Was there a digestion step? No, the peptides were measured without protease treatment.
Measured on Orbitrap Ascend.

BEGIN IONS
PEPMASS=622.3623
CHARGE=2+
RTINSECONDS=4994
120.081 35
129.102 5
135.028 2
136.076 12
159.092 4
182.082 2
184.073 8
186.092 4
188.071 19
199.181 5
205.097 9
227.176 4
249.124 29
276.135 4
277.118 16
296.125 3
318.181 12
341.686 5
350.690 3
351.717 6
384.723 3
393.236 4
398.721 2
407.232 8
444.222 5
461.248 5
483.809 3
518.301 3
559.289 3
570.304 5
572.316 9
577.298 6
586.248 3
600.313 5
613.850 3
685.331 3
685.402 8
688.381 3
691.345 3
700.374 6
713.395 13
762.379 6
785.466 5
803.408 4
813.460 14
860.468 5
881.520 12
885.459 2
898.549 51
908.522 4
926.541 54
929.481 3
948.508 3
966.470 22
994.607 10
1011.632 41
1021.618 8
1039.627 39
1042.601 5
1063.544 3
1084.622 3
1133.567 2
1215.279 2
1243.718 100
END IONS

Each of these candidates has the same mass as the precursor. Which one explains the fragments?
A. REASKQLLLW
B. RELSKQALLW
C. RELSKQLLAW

Option A. Compare the matched b and y ions: 10 for A, 6 for B and 3 for C.

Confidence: 0.99
Identified fragments: {"y1 +W": 205.097, "y2 +L": 318.181, "b4": 444.222, "b5 +K": 572.316, "b6 +Q": 700.374, "b6²⁺": 350.690, "b7 +L": 813.460, "b7²⁺": 407.232, "b8 +L": 926.541, "b9 +L": 1039.627, "b6-H2O²⁺": 341.686, "b7-NH3²⁺": 398.721, "b9-H2O": 1021.618, "a7": 785.466, "a8": 898.549, "a9": 1011.632, "p-NH3²⁺": 613.850, "p": 1243.718, "immonium W": 159.092}